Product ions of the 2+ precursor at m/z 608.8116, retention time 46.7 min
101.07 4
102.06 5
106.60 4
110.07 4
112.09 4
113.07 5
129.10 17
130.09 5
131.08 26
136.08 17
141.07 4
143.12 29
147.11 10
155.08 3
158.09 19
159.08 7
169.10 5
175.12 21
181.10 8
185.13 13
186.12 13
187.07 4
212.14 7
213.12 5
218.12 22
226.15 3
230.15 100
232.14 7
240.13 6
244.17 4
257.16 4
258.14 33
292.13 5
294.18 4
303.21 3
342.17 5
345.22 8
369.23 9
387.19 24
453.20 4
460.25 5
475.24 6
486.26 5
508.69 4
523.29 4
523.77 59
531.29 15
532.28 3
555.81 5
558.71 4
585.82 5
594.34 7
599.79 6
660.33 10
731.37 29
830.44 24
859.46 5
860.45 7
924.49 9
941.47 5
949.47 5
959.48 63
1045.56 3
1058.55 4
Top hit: [+57.0215]-TVEVAEGEAVR
How sure: medium, 80%
Observed mass: 1215.609 Da
Assigned peaks:
imm. E: 102.06
imm. R-NH3: 112.09
a1: 131.08
y1-NH3: 158.09
b1: 159.08
y1: 175.12
EG internal: 187.07
a2: 230.15
b2-H2O: 240.13
y2-NH3: 257.16
b2: 258.14
y3: 345.22
b3: 387.19
b4: 486.26
y5: 531.29
y6: 660.33
y7: 731.37
y8: 830.44
y9-H2O: 941.47
y9: 959.48
y10: 1058.55

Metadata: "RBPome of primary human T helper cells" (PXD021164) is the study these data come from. Organism: Homo sapiens. The sample: material: CD4+ T helper cells (TH0 culture); treatment: UV crosslinking; extract: oligo-dT RNA interactome capture eluate, RNase treated. The proteins were cleaved with trypsin. The fragmentation method was HCD, and the measurements were made on Q Exactive HF.